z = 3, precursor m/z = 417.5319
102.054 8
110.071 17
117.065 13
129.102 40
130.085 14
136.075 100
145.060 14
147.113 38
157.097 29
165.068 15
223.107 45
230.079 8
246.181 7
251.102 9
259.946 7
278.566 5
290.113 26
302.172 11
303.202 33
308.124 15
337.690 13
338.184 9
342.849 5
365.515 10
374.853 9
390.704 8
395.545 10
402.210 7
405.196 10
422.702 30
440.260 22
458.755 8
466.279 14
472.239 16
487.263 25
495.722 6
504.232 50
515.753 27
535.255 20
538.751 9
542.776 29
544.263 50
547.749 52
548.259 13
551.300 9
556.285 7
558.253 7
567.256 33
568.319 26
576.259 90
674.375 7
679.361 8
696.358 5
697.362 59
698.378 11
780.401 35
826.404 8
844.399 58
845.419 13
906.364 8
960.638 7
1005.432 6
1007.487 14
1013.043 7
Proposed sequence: VGSYM(ox)EQHGVK, very high
PTMs: oxidation on M5 | Formula: C53H83N15O18S | Monoisotopic mass: 1249.5761 Da | Precursor error: -1.8 ppm | Organism: Homo sapiens | Measured neutral mass: 1249.574 Da
Fragment matches: immonium Y 136.075 | y10^2 576.259 | y6 697.362 | y7 844.399 | y9^2 547.749 | y8^2 504.232 | y10-64^2 544.263 | int SY-28 223.107 | a2 129.102 | y1 147.113 | y7-64 780.401 | y10-18^2 567.256 | y3 303.202 | y7^2 422.702 | b2 157.097 | y9-64^2 515.753 | int GSY-18 290.113 | y5 568.319 | y4 440.260 | immonium H 110.071 | int GSY 308.124 | y1-17 130.085 | int GS 145.060 | int GS-28 117.065 | int SY 251.102 | y7-64^2 390.704 | immonium E 102.054 | y2 246.181 | y8-17^2 495.722

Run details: Sample from Homo sapiens. Protease for the digest: trypsin. Fragment ions were generated by HCD.